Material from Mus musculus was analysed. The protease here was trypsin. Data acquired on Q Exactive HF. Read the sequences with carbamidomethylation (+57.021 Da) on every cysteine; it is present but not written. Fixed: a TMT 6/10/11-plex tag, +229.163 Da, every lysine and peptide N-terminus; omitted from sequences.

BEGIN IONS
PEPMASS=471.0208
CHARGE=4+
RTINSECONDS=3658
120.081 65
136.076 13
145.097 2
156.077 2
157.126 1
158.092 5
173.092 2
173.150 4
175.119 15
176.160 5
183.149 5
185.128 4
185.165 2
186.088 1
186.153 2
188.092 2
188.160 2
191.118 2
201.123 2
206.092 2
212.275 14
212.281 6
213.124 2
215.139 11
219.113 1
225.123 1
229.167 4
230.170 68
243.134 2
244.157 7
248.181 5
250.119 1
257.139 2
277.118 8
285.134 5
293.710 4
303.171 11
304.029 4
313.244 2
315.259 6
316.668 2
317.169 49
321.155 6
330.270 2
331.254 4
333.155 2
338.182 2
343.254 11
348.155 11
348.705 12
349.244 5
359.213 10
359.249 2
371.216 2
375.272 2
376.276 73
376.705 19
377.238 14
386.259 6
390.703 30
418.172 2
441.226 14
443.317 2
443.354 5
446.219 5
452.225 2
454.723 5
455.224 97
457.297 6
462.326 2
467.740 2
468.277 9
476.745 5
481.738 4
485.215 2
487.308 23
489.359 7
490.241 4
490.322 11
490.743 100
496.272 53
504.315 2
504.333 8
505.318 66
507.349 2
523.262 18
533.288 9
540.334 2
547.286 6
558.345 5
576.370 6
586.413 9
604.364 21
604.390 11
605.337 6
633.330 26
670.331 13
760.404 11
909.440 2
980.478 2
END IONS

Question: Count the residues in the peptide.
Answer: It contains 12 residues.

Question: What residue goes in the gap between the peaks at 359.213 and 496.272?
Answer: They sit 137.059 apart, and that matches histidine (H) (residue mass 137.059).

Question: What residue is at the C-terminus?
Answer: K (lysine).

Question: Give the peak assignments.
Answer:
immonium F 120.081
internal AI 185.128
intact tag 230.170
y2-H2O²⁺ 244.157
internal HF-CO 257.139
internal FE 277.118
internal HF 285.134
b3²⁺ 317.169
internal FEA 348.155
b1 359.213
y1-NH3 359.249
y1 376.276
b4²⁺ 390.703
b5-H2O²⁺ 446.219
b5²⁺ 455.224
a2 468.277
b6-H2O²⁺ 481.738
internal HFEA 485.215
y2-H2O 487.308
b6²⁺ 490.743
b2 496.272
y2 505.318
b7²⁺ 547.286
y3 604.390
a3 605.337
b3 633.330
b5 909.440
b6 980.478

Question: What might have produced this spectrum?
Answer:
- EHHFEAIALVEK, 0.99

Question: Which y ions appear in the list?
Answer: y1, y2 and y3.

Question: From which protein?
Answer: Aflatoxin B1 aldehyde reductase member 2 (Akr7a2, Q8CG76), residues 275 to 286.

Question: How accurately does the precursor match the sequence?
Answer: The m/z should be 471.0213 in theory, so the error is -1.1 ppm.